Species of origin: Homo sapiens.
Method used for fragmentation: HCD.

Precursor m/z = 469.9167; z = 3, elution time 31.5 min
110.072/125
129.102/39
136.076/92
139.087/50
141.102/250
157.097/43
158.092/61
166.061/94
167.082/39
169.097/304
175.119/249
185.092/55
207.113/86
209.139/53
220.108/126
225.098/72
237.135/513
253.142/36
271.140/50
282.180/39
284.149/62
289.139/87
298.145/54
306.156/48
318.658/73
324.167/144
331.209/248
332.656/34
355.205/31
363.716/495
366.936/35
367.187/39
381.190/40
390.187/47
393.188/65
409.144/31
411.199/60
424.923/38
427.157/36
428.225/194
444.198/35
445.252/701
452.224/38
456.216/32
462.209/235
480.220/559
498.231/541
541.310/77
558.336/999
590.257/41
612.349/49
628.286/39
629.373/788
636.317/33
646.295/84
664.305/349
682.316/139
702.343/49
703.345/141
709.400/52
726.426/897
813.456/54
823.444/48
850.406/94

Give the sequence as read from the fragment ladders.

For the precursor at m/z 469.9167 in charge state 3+, the neutral mass is 1406.728 Da.

We read the y series from the C-terminus, starting from water plus a proton (19.018):
y1 175.119: +156.101 = R
y(n) 331.209: +156.090 = perhaps R, or G + V (order unknown)
y(n) 445.252: +114.043 = N
y(n) 558.336: +113.084 = L/I
y(n) 629.373: +71.037 = A
y(n) 726.426: +97.053 = P
y(n) 813.456: +87.030 = S
Last y -> MH+ (whole peptide): 594.28 = residues not identified by this step

b ladder as read from the N-terminus, with a proton (1.007) as the base:
b2 237.135: +236.128 = perhaps H + V (order unknown)
b3 324.167: +87.032 = S
b4 411.199: +87.032 = S
b5 498.231: +87.032 = S
b7 682.316: +184.085 = perhaps P + S (order unknown)
b9 850.406: +168.090 = perhaps A + P (order unknown)

b 498.231 plus y 813.456 differs from the neutral mass plus two protons by 97.06 = P

Partial sequence: [236.128 Da]SSSPSPALN[156.090 Da]R. L = Leu or Ile.

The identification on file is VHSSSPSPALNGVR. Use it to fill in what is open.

- VH: calculated 236.127, observed 236.128
- GV: calculated 156.090, observed 156.090
Its calculated mass is 1406.727 Da, and the precursor gives 1406.728.

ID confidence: near certain
Labelled peaks: 175.119 = y1, 331.209 = y3, 445.252 = y4, 558.336 = y5, 629.373 = y6, 726.426 = y7, 363.716 = y7^2, 813.456 = y8, 237.135 = b2, 324.167 = b3, 411.199 = b4, 498.231 = b5, 298.145 = b6^2, 682.316 = b7, 390.187 = b8^2, 850.406 = b9, 158.092 = y1-NH3, 428.225 = y4-NH3, 541.310 = y5-NH3, 612.349 = y6-NH3, 709.400 = y7-NH3, 355.205 = y7-NH3^2, 306.156 = b3-H2O, 393.188 = b4-H2O, 480.220 = b5-H2O, 289.139 = b6-H2O^2, 664.305 = b7-H2O, 332.656 = b7-H2O^2, 209.139 = a2, 129.102 = int. GV-CO, 141.102 = int. PA-CO, 157.097 = int. GV, 167.082 = int. SP-H2O, 169.097 = int. PA, 185.092 = int. SP, 225.098 = int. HS, 271.140 = int. NGV, 282.180 = int. PAL, 110.072 = imm H